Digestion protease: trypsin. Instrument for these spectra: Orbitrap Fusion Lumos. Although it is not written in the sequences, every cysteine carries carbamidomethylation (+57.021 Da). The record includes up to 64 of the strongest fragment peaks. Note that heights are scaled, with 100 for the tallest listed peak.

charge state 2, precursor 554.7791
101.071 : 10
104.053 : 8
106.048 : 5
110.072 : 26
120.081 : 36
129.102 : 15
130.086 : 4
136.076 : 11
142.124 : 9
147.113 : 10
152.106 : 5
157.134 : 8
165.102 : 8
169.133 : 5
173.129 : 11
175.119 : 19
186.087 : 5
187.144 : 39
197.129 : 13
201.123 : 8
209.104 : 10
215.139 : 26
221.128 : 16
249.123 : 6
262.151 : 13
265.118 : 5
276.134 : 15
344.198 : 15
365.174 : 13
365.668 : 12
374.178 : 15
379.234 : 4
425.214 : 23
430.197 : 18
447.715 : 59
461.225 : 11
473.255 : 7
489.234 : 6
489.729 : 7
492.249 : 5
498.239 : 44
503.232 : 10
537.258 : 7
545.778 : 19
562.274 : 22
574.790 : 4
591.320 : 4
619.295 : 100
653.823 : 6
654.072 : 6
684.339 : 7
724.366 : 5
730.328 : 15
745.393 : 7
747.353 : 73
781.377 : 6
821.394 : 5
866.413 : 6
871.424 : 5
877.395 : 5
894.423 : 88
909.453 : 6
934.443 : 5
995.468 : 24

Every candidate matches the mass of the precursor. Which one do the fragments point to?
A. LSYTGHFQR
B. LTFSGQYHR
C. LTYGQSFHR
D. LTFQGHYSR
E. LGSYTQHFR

The peptide is LTFQGHYSR (D).

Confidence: 99%
Peaks accounted for: 619.295 y5, 894.423 y7, 747.353 y6, 447.715 y7++, 498.239 y8++, 187.144 a2, 120.081 imm(F), 110.072 imm(H), 215.139 b2, 995.468 y8, 425.214 y3, 562.274 y4, 175.119 y1, 545.778 precursor-H2O++, 221.128 int. TF-CO, 344.198 b3-H2O, 374.178 y6++, 276.134 int. FQ, 730.328 y6-NH3, 262.151 y2, 197.129 b2-H2O, 365.174 y6-H2O++, 365.668 y6-NH3++, 136.076 imm(Y), 101.071 imm(Q), 489.729 y8-NH3++, 489.234 y8-H2O++, 249.123 int. TF, 877.395 y7-NH3, 186.087 int. QG, 934.443 b8